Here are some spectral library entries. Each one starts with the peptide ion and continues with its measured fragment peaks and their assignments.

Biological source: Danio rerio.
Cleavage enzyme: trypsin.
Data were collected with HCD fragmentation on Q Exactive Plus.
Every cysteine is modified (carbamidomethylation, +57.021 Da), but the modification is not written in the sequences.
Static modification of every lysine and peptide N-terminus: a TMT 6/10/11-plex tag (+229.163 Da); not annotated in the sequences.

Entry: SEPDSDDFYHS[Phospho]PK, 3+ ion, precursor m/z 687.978
* m/z 108.379 intensidad 0.03
* m/z 110.071 intensidad 0.60 Imm-H
* m/z 120.081 intensidad 0.31 Imm-F
* m/z 124.720 intensidad 0.02
* m/z 136.075 intensidad 0.31 Imm-Y
* m/z 175.119 intensidad 0.02
* m/z 176.159 intensidad 0.02
* m/z 179.092 intensidad 0.04
* m/z 199.071 intensidad 0.02
* m/z 207.087 intensidad 0.09
* m/z 213.087 intensidad 0.02 internal PD
* m/z 225.098 intensidad 0.02
* m/z 230.170 intensidad 0.22 intact tag
* m/z 231.061 intensidad 0.02 internal DD
* m/z 273.134 intensidad 0.02 internal YH-CO
* m/z 301.129 intensidad 0.05 internal YH
* m/z 302.687 intensidad 0.02
* m/z 305.064 intensidad 0.07 internal HS[Phospho]
* m/z 316.199 intensidad 0.02
* m/z 317.202 intensidad 0.05 b_1
* m/z 318.092 intensidad 0.02 internal DSD
* m/z 328.113 intensidad 0.06
* m/z 340.207 intensidad 0.36 y_4-H3PO4²⁺
* m/z 346.123 intensidad 0.05
* m/z 349.213 intensidad 0.05
* m/z 370.149 intensidad 0.04
* m/z 376.275 intensidad 0.17 y_1
* m/z 389.195 intensidad 0.27 y_4²⁺
* m/z 418.248 intensidad 0.04 a_2
* m/z 421.738 intensidad 0.04 y_5-H3PO4²⁺
* m/z 446.244 intensidad 0.25 b_2
* m/z 470.727 intensidad 0.06 y_5²⁺
* m/z 472.325 intensidad 0.02
* m/z 473.327 intensidad 1.00 y_2
* m/z 480.314 intensidad 0.02
* m/z 495.273 intensidad 0.04 y_6-H3PO4²⁺
* m/z 517.216 intensidad 0.02
* m/z 524.338 intensidad 0.02
* m/z 530.172 intensidad 0.03 internal PDSDD
* m/z 542.349 intensidad 0.24 y_3-H3PO4
* m/z 544.261 intensidad 0.04 y_6²⁺
* m/z 544.838 intensidad 0.02
* m/z 552.785 intensidad 0.04 y_7-H3PO4²⁺
* m/z 560.358 intensidad 0.09
* m/z 570.342 intensidad 0.07
* m/z 572.182 intensidad 0.03
* m/z 601.776 intensidad 0.02 y_7²⁺
* m/z 602.277 intensidad 0.02 y_7²⁺ iso1
* m/z 604.367 intensidad 0.02
* m/z 609.359 intensidad 0.04
* m/z 622.316 intensidad 0.03 y_3-H2O
* m/z 622.628 intensidad 0.03
* m/z 626.359 intensidad 0.02
* m/z 638.854 intensidad 0.06
* m/z 639.821 intensidad 0.03
* m/z 640.323 intensidad 0.10 y_3
* m/z 649.316 intensidad 0.02
* m/z 653.814 intensidad 0.03 y_9-H3PO4²⁺
* m/z 654.984 intensidad 0.03
* m/z 655.053 intensidad 0.03
* m/z 655.318 intensidad 0.45 prec-H3PO4³⁺
* m/z 658.323 intensidad 0.18 b_4
* m/z 658.891 intensidad 0.02
* m/z 661.321 intensidad 0.12
* m/z 663.318 intensidad 0.02
* m/z 679.406 intensidad 0.21 y_4-H3PO4
* m/z 681.975 intensidad 0.05 prec-H2O³⁺
* m/z 697.415 intensidad 0.04
* m/z 702.802 intensidad 0.03 y_9²⁺
* m/z 711.800 intensidad 0.04 b_10²⁺
* m/z 732.316 intensidad 0.02
* m/z 736.940 intensidad 0.04
* m/z 737.808 intensidad 0.02
* m/z 745.353 intensidad 0.02 b_5
* m/z 746.312 intensidad 0.16 b_11-H3PO4²⁺
* m/z 755.317 intensidad 0.03
* m/z 759.855 intensidad 0.05 y_11-H3PO4²⁺
* m/z 762.380 intensidad 0.02
* m/z 777.383 intensidad 0.02 y_4
* m/z 794.448 intensidad 0.02
* m/z 795.300 intensidad 0.02 b_11²⁺
* m/z 842.466 intensidad 0.02 y_5-H3PO4
* m/z 860.382 intensidad 0.11 b_6
* m/z 868.393 intensidad 0.02
* m/z 894.894 intensidad 0.02
* m/z 895.399 intensidad 0.03
* m/z 903.413 intensidad 0.03
* m/z 903.907 intensidad 0.09
* m/z 905.415 intensidad 0.04
* m/z 957.396 intensidad 0.03 b_7-H2O
* m/z 974.404 intensidad 0.02
* m/z 975.408 intensidad 0.50 b_7
* m/z 981.487 intensidad 0.02
* m/z 1094.481 intensidad 0.05 a_8
* m/z 1104.458 intensidad 0.02 b_8-H2O
* m/z 1121.469 intensidad 0.02
* m/z 1122.475 intensidad 0.30 b_8
* m/z 1257.546 intensidad 0.09 a_9
* m/z 1267.517 intensidad 0.03 b_9-H2O
* m/z 1285.539 intensidad 0.23 b_9
Confidence in the match: confident, 99%